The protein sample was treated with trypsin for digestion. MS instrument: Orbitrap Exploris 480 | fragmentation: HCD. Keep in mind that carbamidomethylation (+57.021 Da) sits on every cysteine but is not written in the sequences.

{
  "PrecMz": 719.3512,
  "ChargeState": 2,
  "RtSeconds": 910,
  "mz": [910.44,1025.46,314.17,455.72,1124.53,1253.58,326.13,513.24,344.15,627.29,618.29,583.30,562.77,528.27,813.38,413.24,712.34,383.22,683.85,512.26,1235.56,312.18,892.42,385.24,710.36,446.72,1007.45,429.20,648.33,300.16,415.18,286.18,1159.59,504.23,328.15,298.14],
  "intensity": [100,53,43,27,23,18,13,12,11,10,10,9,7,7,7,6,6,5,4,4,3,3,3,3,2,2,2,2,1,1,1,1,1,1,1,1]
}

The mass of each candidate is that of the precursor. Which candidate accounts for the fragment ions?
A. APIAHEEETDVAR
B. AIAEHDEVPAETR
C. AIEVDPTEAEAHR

C, sequence AIEVDPTEAEAHR. Matched b and y ions: 1 for A, 3 for B and 17 for C.

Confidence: 0.99
Matched peaks:
286.18 a3
312.18 y2
314.17 b3
326.13 internal EVD-18
328.15 internal PTE
344.15 internal EVD
383.22 y3
385.24 a4
413.24 b4
446.72 y8-18^2+
455.72 y8^2+
504.23 y9-18^2+
512.26 y4
513.24 y9^2+
528.27 b5
562.77 y10^2+
583.30 y5
618.29 y11-18^2+
627.29 y11^2+
712.34 y6
813.38 y7
892.42 y8-18
910.44 y8
1007.45 y9-18
1025.46 y9
1124.53 y10
1235.56 y11-18
1253.58 y11